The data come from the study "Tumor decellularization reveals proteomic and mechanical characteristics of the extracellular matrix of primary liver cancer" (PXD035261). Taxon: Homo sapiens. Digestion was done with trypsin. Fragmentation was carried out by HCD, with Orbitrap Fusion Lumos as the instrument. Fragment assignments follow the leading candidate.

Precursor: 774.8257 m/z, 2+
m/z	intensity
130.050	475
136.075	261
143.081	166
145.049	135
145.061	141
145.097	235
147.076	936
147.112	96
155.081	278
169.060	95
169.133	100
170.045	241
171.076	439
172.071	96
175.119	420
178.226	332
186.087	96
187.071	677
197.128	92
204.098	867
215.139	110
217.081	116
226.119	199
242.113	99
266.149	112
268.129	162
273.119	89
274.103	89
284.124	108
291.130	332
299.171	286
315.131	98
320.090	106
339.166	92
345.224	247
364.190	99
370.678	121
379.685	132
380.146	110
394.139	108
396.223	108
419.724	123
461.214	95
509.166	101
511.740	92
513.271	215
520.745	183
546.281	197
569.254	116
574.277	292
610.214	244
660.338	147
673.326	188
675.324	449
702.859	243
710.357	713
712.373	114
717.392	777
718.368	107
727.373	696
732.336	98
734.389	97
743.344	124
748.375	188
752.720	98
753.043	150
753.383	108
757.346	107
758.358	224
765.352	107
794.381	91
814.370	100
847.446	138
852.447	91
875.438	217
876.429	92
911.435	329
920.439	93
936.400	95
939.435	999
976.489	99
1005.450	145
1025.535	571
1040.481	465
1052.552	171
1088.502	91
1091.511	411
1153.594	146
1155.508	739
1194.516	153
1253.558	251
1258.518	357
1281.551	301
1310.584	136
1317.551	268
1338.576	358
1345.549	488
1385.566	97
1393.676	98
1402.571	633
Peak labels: b(8) at 939.435, y(1) at 147.076, y(2) at 204.098, b(10) at 1155.508, y(2)-17 at 187.071, b(13) at 1402.571, b(12) at 1345.549, y(1)-17 at 130.050, b(9) at 1040.481, b(6) at 675.324, b(10)-64 at 1091.511, b(13)-64 at 1338.576, b(11) at 1258.518, y(3) at 291.130, a(8) at 911.435, b(12)-64 at 1281.551, b(5) at 574.277, a(12) at 1317.551, Imm-Y at 136.075, y(6) at 610.214, b(7)-18 at 758.358, b(8)-64 at 875.438, a(5) at 546.281, b(9)^2+ at 520.745, b(11)-64 at 1194.516, internal SG at 145.061, b(7)-18^2+ at 379.685, internal TD at 217.081, b(10)-18^2+ at 569.254, b(7)-64 at 712.373, internal YTD at 380.146, y(4) at 394.139, internal TDC at 320.090, y(5) at 509.166, b(9)-64 at 976.489, y(2)-18 at 186.087, internal GN at 172.071, b(8)-18^2+ at 461.214, b(9)-18^2+ at 511.740, y(3)-18 at 273.119, y(3)-17 at 274.103
Possible identities:
1. RGNM[+15.9949]VTTYTDCSGQ (very strong)
Error: +1.6 ppm
Organism: Homo sapiens
Residues the ladder does not order: R1-V5, T7-Y8